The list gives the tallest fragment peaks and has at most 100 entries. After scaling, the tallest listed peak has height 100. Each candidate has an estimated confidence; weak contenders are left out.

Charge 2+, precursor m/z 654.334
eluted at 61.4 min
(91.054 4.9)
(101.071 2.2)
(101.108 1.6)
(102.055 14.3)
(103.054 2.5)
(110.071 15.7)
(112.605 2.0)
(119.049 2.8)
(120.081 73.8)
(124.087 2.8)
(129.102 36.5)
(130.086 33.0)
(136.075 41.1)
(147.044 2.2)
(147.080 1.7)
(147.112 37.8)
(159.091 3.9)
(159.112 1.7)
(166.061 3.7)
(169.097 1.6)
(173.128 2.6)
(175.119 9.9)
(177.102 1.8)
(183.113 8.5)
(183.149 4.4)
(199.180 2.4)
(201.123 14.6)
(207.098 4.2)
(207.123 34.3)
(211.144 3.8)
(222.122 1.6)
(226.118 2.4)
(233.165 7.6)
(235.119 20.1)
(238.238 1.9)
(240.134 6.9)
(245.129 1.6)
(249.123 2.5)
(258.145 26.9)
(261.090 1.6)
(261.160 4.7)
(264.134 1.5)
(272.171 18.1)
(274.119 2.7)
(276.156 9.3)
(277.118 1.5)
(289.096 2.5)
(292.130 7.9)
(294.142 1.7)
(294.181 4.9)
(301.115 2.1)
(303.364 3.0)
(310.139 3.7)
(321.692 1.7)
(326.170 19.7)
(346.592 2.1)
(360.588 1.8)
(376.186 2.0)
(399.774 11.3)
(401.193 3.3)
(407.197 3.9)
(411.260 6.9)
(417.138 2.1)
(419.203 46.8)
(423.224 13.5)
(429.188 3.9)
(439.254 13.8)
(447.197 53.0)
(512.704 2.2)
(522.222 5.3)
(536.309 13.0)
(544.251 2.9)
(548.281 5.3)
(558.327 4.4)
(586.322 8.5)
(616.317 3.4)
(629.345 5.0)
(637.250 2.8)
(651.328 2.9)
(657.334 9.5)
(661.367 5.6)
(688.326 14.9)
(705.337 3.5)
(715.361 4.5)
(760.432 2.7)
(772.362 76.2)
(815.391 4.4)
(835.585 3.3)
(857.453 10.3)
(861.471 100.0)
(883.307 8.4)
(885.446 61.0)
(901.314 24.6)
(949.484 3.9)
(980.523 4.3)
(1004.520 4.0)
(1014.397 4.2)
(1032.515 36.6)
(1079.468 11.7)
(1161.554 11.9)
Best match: [-17.0265]-QTPHPLDLFEK
Estimated confidence: near certain
Next best: -
Modified residues: cyclisation to pyroglutamate on the N-terminus | Molecular formula: C61H90N14O18 | Theoretical neutral mass: 1306.6558 Da | Intensity explained: 73% | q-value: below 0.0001 | Precursor neutral mass: 1306.653 Da | Residues whose order the peaks leave open: Q1-P3
Assigned peaks: 147.112 (y1), 276.156 (y2), 423.224 (y3), 536.309 (y4), 651.328 (y5), 326.170 (y5^2), 861.471 (y7), 310.139 (b3), 447.197 (b4), 544.251 (b5), 657.334 (b6), 772.362 (b7), 885.446 (b8), 1032.515 (b9), 1161.554 (b10), 129.102 (y1-18), 130.086 (y1-17), 258.145 (y2-18), 980.523 (y8-18), 292.130 (b3-18), 429.188 (b4-18), 419.203 (a4), 857.453 (a8), 1004.520 (a9), 183.149 (PL-28 internal), 207.123 (PH-28 internal), 211.144 (PL internal), 233.165 (LF-28 internal), 235.119 (PH internal), 249.123 (FE-28 internal), 261.160 (LF internal), 277.118 (FE internal), 376.186 (DLF internal), 439.254 (PLDL internal), 586.322 (PLDLF internal), 715.361 (PLDLFE internal), 101.071 (imm Q), 101.108 (imm K), 102.055 (imm E), 110.071 (imm H), 120.081 (imm F)

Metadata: The biological material was derived from Schistosoma mansoni. Sample conditions: material: esophageal fragment of adult worm; time: adult, 45 days after mouse infection. Proteins were cut into peptides with trypsin. The peptides were measured on Q Exactive HF.